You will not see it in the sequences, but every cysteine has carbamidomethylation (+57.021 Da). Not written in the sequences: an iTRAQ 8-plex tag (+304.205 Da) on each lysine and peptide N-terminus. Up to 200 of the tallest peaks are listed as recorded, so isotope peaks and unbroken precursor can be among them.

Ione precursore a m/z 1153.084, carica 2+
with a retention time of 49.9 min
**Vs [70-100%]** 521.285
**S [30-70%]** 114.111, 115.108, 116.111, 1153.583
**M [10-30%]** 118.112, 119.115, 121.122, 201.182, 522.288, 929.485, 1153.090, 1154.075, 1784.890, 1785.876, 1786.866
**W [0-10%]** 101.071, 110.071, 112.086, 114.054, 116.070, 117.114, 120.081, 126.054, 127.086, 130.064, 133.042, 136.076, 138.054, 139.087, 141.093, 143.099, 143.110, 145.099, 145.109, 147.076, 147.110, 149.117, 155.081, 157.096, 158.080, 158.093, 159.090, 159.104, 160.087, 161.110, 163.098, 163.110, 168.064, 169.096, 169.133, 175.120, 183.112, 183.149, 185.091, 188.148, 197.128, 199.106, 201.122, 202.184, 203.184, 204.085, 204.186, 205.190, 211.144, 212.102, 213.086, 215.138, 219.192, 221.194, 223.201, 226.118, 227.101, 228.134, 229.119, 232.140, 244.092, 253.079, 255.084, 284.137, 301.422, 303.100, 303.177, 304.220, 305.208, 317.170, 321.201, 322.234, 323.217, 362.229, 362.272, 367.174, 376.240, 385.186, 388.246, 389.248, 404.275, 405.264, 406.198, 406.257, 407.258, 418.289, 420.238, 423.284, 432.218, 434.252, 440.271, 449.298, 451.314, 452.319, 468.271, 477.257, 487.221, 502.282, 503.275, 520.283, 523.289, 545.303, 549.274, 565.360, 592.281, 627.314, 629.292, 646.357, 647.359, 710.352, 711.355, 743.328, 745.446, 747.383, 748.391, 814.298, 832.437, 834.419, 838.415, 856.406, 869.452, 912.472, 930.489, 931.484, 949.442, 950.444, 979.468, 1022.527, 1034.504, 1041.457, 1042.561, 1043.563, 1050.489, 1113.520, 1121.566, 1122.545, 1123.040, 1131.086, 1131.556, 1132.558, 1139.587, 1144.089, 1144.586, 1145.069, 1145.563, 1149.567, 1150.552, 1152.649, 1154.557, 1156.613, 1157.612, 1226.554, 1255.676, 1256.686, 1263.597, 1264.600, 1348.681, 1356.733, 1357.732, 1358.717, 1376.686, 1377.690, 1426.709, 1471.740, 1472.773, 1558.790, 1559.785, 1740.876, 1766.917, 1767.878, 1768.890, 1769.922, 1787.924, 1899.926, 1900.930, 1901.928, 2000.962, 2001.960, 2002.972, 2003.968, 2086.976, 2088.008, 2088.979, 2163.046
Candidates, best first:
1. TDPESDTVNLPWTLEAGR [very strong, 99%]
Elemental formula: C93[13C]7H157N26[15N]O35
Monoisotopic mass: 2304.1541 Da
Bond coverage: 16 of 17
Organism: Penaeus vannamei
Order not fixed by the main ion series: P3-E4
Fragment ions: 112.09: imm(R-NH3) | 114.11: reporter | 115.11: reporter | 116.11: reporter | 117.11: reporter | 118.11: reporter | 119.12: reporter | 121.12: reporter | 158.09: y1-NH3+ | 159.09: imm(W) | 175.12: y1+ | 183.11: int. TV-H2O | 183.15: int. LP-CO | 185.09: int. DP-CO | 197.13: int. TL-H2O | 199.11: int. PE-CO | 201.12: int. TV | 211.14: int. LP | 213.09: int. DP | 215.14: int. TL | 227.10: int. PE | 228.13: int. NL | 232.14: y2+ | 284.14: int. PW | 303.18: y3+ | 367.17: int. PWT-H2O | 385.19: int. PWT | 406.26: b1+ | 407.26: b1+ isotope | 432.22: y4+ | 503.28: b2-H2O+ | 521.29: b2+ | 522.29: b2+ isotope | 523.29: b2+ 2nd isotope | 545.30: y5+ | 627.31: int. PWTLE | 646.36: y6+ | 647.36: y6+ isotope | 747.38: b4+ | 748.39: b4+ isotope | 832.44: y7+ | 834.42: b5+ | 912.47: y8-NH3+ | 929.49: y8+ | 930.49: y8+ isotope | 931.48: y8+ 2nd isotope | 949.44: b6+ | 950.44: b6+ isotope | 1042.56: y9+ | 1043.56: y9+ isotope | 1050.49: b7+ | 1121.57: a8+ | 1131.56: b8-H2O+ | 1132.56: b8-H2O+ isotope | 1139.59: y10-NH3+ | 1144.09: parent-H2O++ | 1144.59: parent-H2O++ isotope | 1149.57: b8+ | 1153.09: parent++ | 1153.58: parent++ isotope | 1154.08: parent++ 2nd isotope | 1156.61: y10+ | 1157.61: y10+ isotope | 1255.68: y11+ | 1256.69: y11+ isotope | 1263.60: b9+ | 1264.60: b9+ isotope | 1348.68: a10+ | 1356.73: y12+ | 1357.73: y12+ isotope | 1376.69: b10+ | 1377.69: b10+ isotope | 1471.74: y13+ | 1558.79: y14+ | 1559.79: y14+ isotope | 1767.88: y16-NH3+ | 1768.89: y16-NH3+ isotope | 1784.89: y16+ | 1899.93: y17+ | 1900.93: y17+ isotope | 1901.93: y17+ 2nd isotope

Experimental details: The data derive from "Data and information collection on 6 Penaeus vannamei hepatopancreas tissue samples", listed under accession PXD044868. Organism of origin: Penaeus vannamei. Experimental condition: material: hepatopancreas; treatment: white spot syndrome virus infection; time: 12 h post infection. Peptides were generated by digestion with trypsin. Data acquired on Q Exactive HF.